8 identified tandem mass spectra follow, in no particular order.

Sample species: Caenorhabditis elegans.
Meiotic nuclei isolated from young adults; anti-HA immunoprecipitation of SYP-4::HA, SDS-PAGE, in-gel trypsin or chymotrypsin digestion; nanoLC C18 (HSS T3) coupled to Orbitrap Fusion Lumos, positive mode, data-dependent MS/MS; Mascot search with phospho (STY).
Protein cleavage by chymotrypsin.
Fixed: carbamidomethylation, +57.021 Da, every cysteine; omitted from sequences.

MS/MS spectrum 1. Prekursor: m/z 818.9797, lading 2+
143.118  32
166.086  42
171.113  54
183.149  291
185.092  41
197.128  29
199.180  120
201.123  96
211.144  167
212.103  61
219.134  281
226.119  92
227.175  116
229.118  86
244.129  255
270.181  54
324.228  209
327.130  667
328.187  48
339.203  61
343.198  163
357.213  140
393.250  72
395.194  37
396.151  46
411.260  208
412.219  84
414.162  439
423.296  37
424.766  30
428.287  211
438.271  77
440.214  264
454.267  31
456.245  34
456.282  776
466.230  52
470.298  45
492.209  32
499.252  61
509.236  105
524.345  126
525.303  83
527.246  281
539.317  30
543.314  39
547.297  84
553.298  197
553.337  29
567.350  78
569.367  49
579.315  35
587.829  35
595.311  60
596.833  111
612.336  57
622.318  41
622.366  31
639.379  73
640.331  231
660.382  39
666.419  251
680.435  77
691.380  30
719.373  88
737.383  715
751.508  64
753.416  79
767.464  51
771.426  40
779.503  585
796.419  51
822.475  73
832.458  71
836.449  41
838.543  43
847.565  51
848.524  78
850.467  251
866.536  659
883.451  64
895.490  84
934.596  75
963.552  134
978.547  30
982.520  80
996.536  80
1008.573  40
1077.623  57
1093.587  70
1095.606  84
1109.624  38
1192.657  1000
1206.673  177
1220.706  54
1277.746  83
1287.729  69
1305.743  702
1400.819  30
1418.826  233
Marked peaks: 219.134 [y2] | 771.426 [y7] | 244.129 [b2] | 357.213 [b3] | 456.282 [b4] | 553.337 [b5] | 666.419 [b6] | 779.503 [b7] | 866.536 [b8] | 1077.623 [b10] | 539.317 [b10++] | 1192.657 [b11] | 596.833 [b11++] | 1305.743 [b12] | 1418.826 [b13] | 201.123 [y2-H2O] | 753.416 [y7-H2O] | 226.119 [b2-H2O] | 339.203 [b3-H2O] | 438.271 [b4-H2O] | 848.524 [b8-H2O] | 424.766 [b8-H2O++] | 587.829 [b11-H2O++] | 1287.729 [b12-H2O] | 1400.819 [b13-H2O] | 428.287 [a4] | 751.508 [a7] | 838.543 [a8] | 1277.746 [a12] | 183.149 [internal-PI-CO] | 185.092 [internal-SP] | 197.128 [internal-VP] | 199.180 [internal-IL-CO] | 211.144 [internal-PI] | 212.103 [internal-PN] | 227.175 [internal-IL] | 229.118 [internal-DI] | 324.228 [internal-PIL] | 327.130 [internal-PND] | 328.187 [internal-DIV] | 411.260 [internal-PILS] | 412.219 [internal-LSPN] | 414.162 [internal-SPND] | 423.296 [internal-IVPI] | 440.214 [internal-PNDL] | 456.245 [internal-NDLI] | 553.298 [internal-PNDLI]
Proposed peptides:
1) KDIVPILSPNDLIIS [99%]
Formula: C75H129N17O23
Precursor error: +0.1 ppm
Share of listed intensity explained: 67%
Backbone bonds with an ion: 11 of 14
Organism: Caenorhabditis elegans

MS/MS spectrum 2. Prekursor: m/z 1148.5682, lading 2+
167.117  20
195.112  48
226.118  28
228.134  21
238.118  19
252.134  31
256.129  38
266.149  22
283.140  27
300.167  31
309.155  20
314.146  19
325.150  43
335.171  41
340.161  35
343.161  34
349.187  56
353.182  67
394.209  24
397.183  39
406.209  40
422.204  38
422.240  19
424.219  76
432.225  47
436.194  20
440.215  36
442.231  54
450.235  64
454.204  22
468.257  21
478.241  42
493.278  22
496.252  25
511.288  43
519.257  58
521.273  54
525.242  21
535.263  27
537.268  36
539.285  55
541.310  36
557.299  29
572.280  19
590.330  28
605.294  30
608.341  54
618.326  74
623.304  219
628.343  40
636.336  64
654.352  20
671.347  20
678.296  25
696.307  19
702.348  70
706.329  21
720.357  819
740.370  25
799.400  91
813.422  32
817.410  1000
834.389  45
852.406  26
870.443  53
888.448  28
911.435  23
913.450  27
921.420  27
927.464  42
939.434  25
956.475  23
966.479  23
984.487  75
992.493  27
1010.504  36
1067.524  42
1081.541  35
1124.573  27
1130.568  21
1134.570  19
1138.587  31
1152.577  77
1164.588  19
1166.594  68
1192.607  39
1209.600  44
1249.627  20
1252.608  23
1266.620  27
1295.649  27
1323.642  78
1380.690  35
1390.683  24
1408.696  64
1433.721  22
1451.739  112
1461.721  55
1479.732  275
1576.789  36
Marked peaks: 623.304 [y6] | 720.357 [y7] | 817.410 [y8] | 888.448 [y9] | 496.252 [b7] | 852.406 [b13] | 939.434 [b14] | 1067.524 [b15] | 1166.594 [b16] | 1408.696 [b20] | 1479.732 [b21] | 740.370 [b21++] | 1576.789 [b22] | 605.294 [y6-H2O] | 702.348 [y7-H2O] | 799.400 [y8-H2O] | 870.443 [y9-H2O] | 927.464 [y23-H2O++] | 478.241 [b7-H2O] | 535.263 [b8-H2O] | 706.329 [b11-H2O] | 834.389 [b13-H2O] | 921.420 [b14-H2O] | 1390.683 [b20-H2O] | 1461.721 [b21-H2O] | 956.475 [b26-NH3++] | 468.257 [a7] | 911.435 [a14] | 1451.739 [a21] | 167.117 [internal-PP-CO] | 195.112 [internal-PP] | 226.118 [internal-GPA] | 238.118 [internal-PGT-H2O] | 252.134 [internal-PPG] | 256.129 [internal-PGT] | 266.149 [internal-APP] | 283.140 [internal-GGPA] | 340.161 [internal-PAGGG] | 343.161 [internal-PGTS] | 349.187 [internal-PPPG] | 353.182 [internal-PPGT] | 397.183 [internal-PAGGGG] | 440.215 [internal-PPGTS] | 442.231 [internal-PGTSV] | 450.235 [internal-PPPGT] | 537.268 [internal-PPPGTS] | 539.285 [internal-PPGTSV]
Proposed peptides:
1) GVGGGPAGGGGGASKVGGGAAPPPGTSVY [90%]
Formula: C98H154N30O34
Precursor error: -1.1 ppm
Share of listed intensity explained: 69%
Backbone bonds with an ion: 9 of 28
Organism: Caenorhabditis elegans

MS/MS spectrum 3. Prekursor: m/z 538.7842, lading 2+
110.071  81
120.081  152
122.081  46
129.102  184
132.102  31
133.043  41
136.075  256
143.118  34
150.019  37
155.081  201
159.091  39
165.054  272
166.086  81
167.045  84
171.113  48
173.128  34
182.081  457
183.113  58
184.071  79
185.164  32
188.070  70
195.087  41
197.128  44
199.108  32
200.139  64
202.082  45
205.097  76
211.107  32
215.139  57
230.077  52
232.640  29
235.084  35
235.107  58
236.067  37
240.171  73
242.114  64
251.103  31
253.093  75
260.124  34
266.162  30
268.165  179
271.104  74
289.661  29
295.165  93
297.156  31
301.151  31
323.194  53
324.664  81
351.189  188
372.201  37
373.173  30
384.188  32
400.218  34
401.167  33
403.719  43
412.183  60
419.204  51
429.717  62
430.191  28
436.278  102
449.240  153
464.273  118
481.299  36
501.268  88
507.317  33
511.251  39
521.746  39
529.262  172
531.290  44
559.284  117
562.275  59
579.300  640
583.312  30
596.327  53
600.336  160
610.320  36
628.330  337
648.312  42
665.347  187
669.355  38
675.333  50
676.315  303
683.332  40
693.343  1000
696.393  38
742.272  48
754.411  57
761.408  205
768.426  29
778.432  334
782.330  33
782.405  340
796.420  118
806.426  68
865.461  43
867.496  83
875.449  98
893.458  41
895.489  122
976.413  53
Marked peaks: 182.081 [y1] | 295.165 [y2] | 449.240 [y4] | 301.151 [b3] | 430.191 [b4] | 529.262 [b5] | 628.330 [b6] | 782.405 [b8] | 895.489 [b9] | 412.183 [b4-H2O] | 511.251 [b5-H2O] | 610.320 [b6-H2O] | 501.268 [a5] | 600.336 [a6] | 754.411 [a8] | 867.496 [a9] | 268.165 [internal-PGL] | 401.167 [internal-GDEV] | 136.075 [immonium Y]
Proposed peptides:
1) KGDEVVPGLY [99%]
Formula: C49H77N11O16
Precursor error: -1.0 ppm
Share of listed intensity explained: 27%
Backbone bonds with an ion: 6 of 9
Organism: Caenorhabditis elegans

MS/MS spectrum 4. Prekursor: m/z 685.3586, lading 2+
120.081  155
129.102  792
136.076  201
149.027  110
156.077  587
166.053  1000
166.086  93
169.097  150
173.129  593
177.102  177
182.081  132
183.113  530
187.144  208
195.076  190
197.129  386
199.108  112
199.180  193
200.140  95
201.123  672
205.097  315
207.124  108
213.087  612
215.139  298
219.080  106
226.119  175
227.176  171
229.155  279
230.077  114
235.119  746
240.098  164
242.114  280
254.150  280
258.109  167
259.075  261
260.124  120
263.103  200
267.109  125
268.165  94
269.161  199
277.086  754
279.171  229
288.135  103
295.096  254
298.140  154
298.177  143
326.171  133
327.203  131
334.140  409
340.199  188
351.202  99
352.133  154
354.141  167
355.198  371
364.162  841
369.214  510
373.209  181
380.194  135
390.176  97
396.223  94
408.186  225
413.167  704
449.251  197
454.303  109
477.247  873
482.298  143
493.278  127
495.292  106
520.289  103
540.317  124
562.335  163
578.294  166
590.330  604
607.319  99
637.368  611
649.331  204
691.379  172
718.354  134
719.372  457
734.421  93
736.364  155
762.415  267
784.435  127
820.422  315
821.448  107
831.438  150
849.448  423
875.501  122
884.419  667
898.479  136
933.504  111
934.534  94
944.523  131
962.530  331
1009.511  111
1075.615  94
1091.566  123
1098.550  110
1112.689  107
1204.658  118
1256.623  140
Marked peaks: 166.053 [y1] | 295.096 [y2] | 884.419 [y7] | 1098.550 [y9] | 1256.623 [y11] | 201.123 [b2] | 373.209 [b4] | 849.448 [b8] | 962.530 [b9] | 1075.615 [b10] | 1204.658 [b11] | 277.086 [y2-H2O] | 820.422 [y7-CH4SO] | 933.504 [y8-CH4SO] | 183.113 [b2-H2O] | 254.150 [b3-H2O] | 355.198 [b4-H2O] | 831.438 [b8-H2O] | 944.523 [b9-H2O] | 173.129 [a2] | 821.448 [a8] | 934.534 [a9] | 242.114 [internal-SAT-H2O] | 260.124 [internal-SAT] | 364.162 [internal-PHE] | 380.194 [internal-HEI] | 449.251 [internal-TLPH] | 477.247 [internal-LPHE] | 493.278 [internal-HEIL] | 590.330 [internal-PHEIL] | 719.372 [internal-PHEILE]
Proposed peptides:
1) LSATLPHEILEM[+15.9949] [90%]
Formula: C60H100N14O20S
Precursor error: +4.9 ppm
Share of listed intensity explained: 43%
Backbone bonds with an ion: 9 of 11

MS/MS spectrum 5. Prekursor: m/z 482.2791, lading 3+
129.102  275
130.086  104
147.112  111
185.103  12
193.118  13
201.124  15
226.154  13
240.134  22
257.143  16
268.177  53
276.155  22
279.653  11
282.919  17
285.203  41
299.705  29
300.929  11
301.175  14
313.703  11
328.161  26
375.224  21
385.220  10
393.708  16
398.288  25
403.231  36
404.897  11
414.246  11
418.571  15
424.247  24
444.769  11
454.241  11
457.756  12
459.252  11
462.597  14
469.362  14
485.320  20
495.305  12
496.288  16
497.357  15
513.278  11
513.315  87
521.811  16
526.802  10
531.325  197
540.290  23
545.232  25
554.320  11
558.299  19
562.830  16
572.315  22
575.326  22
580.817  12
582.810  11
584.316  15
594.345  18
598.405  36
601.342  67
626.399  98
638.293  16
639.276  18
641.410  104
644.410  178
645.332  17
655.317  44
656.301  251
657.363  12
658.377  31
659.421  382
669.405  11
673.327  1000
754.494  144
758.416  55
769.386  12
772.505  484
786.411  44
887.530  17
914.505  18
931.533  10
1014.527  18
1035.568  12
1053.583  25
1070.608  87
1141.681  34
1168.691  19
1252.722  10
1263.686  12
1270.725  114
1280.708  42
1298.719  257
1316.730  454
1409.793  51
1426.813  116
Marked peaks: 147.112 [y1] | 276.155 [y2] | 375.224 [y3] | 531.325 [y4] | 659.421 [y5] | 772.505 [y6] | 887.530 [y7] | 580.817 [y10++] | 1316.730 [y11] | 285.203 [b2] | 414.246 [b3] | 558.299 [b5] | 279.653 [b5++] | 673.327 [b6] | 786.411 [b7] | 393.708 [b7++] | 914.505 [b8] | 457.756 [b8++] | 1070.608 [b9] | 1298.719 [b11] | 129.102 [y1-H2O] | 130.086 [y1-NH3] | 513.315 [y4-H2O] | 641.410 [y5-H2O] | 754.494 [y6-H2O] | 268.177 [b2-NH3] | 454.241 [b4-NH3] | 540.290 [b5-H2O] | 655.317 [b6-H2O] | 656.301 [b6-NH3] | 328.161 [b6-H2O++] | 769.386 [b7-NH3] | 1053.583 [b9-NH3] | 526.802 [b9-H2O++] | 1280.708 [b11-H2O] | 645.332 [a6] | 758.416 [a7] | 1270.725 [a11] | 385.220 [internal-RVE] | 398.288 [internal-IKR] | 497.357 [internal-IKRV]
Proposed peptides:
1) KREGSDIKRVEK [99%]
Formula: C60H109N21O20
Precursor error: -0.2 ppm
Share of listed intensity explained: 79%
Backbone bonds with an ion: 10 of 11
Organism: Caenorhabditis elegans

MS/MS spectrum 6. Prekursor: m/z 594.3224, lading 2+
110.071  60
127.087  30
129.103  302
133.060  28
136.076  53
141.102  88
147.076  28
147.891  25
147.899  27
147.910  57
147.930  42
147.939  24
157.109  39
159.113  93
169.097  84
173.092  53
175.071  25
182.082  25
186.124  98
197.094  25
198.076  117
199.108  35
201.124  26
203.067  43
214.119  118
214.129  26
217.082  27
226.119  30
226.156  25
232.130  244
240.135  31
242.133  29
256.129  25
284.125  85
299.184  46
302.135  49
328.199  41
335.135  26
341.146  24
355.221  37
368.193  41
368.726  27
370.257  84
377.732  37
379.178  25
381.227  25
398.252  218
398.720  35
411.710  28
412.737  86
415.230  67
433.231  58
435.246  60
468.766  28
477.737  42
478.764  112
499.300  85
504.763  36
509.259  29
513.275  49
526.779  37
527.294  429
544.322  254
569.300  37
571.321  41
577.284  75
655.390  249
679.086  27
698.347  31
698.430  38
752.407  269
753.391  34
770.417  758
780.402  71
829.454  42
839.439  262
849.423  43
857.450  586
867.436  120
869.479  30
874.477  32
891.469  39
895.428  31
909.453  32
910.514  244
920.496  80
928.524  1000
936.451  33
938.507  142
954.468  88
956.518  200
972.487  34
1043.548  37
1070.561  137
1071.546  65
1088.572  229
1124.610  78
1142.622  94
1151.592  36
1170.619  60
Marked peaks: 232.130 [y2] | 299.184 [b3] | 398.252 [b4] | 527.294 [b5] | 655.390 [b6] | 328.199 [b6++] | 770.417 [b7] | 857.450 [b8] | 956.518 [b9] | 478.764 [b9++] | 1070.561 [b10] | 214.119 [y2-H2O] | 381.227 [b4-NH3] | 752.407 [b7-H2O] | 753.391 [b7-NH3] | 839.439 [b8-H2O] | 938.507 [b9-H2O] | 526.779 [b10-H2O++] | 370.257 [a4] | 499.300 [a5] | 829.454 [a8] | 928.524 [a9] | 284.125 [internal-DSV-H2O] | 302.135 [internal-DSV]
Proposed peptides:
1) RAAVEKDSVNV [99%]
Formula: C49H86N16O18
Precursor error: -0.3 ppm
Share of listed intensity explained: 55%
Backbone bonds with an ion: 8 of 10

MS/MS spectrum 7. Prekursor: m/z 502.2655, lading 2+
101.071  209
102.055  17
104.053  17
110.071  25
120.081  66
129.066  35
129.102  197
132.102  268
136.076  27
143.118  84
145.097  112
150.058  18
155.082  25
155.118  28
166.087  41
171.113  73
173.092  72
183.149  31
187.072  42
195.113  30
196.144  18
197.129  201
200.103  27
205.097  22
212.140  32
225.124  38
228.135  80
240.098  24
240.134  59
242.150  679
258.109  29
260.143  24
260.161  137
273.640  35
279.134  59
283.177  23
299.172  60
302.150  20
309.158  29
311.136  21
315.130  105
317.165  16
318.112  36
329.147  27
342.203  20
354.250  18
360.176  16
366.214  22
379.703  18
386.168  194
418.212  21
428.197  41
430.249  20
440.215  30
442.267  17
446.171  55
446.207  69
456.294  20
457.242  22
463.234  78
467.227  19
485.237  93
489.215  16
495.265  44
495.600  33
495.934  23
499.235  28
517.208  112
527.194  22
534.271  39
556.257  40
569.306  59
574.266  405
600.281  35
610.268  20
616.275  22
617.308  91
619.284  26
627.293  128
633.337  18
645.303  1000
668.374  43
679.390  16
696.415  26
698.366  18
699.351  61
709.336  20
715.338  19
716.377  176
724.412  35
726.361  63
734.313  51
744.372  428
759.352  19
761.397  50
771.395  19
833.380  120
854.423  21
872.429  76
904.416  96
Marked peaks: 132.102 [y1] | 260.161 [y2] | 260.143 [b2] | 317.165 [b3] | 446.207 [b4] | 574.266 [b5] | 645.303 [b6] | 744.372 [b7] | 872.429 [b8] | 242.150 [y2-H2O] | 342.203 [y3-NH3] | 428.197 [b4-H2O] | 556.257 [b5-H2O] | 627.293 [b6-H2O] | 726.361 [b7-H2O] | 854.423 [b8-H2O] | 418.212 [a4] | 617.308 [a6] | 716.377 [a7] | 299.172 [internal-QAV] | 311.136 [internal-EQA-H2O] | 315.130 [internal-GEQ] | 318.112 [internal-MGE] | 329.147 [internal-EQA] | 386.168 [internal-GEQA] | 446.171 [internal-MGEQ] | 101.071 [immonium Q] | 102.055 [immonium E] | 104.053 [immonium M]
Proposed peptides:
1) KMGEQAVQL [99%]
Formula: C42H74N12O14S
Precursor error: -0.4 ppm
Share of listed intensity explained: 59%
Backbone bonds with an ion: 7 of 8
Organism: Caenorhabditis elegans

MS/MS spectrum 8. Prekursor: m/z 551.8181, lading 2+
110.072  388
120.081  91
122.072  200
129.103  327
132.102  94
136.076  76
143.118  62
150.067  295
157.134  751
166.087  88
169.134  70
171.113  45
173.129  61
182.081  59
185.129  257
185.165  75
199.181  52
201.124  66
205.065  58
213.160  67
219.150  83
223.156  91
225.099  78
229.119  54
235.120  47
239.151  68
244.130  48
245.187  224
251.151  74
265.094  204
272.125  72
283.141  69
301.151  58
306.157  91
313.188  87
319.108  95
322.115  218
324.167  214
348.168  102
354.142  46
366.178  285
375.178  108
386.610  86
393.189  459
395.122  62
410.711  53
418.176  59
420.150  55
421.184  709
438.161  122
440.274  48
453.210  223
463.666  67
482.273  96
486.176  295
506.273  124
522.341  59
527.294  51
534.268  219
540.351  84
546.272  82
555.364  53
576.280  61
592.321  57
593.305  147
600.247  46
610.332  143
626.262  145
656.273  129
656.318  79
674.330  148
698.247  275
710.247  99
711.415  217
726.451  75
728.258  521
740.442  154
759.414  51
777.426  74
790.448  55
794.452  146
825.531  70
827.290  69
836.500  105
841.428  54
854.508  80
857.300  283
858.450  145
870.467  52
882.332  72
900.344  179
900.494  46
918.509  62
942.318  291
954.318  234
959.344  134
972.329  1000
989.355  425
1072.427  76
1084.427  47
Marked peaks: 132.102 [y1] | 245.187 [y2] | 790.448 [y7] | 918.509 [y8] | 185.129 [b2] | 313.188 [b3] | 540.351 [b5] | 711.415 [b7] | 858.450 [b8] | 726.451 [y7-CH4SO] | 854.508 [y8-CH4SO] | 522.341 [b5-H2O] | 794.452 [b8-CH4SO] | 841.428 [b8-NH3] | 157.134 [a2]
Proposed peptides:
1) AIQKVNGM[+15.9949]LL [90%]
Formula: C48H87N13O14S
Precursor error: +0.0 ppm
Share of listed intensity explained: 16%
Backbone bonds with an ion: 6 of 9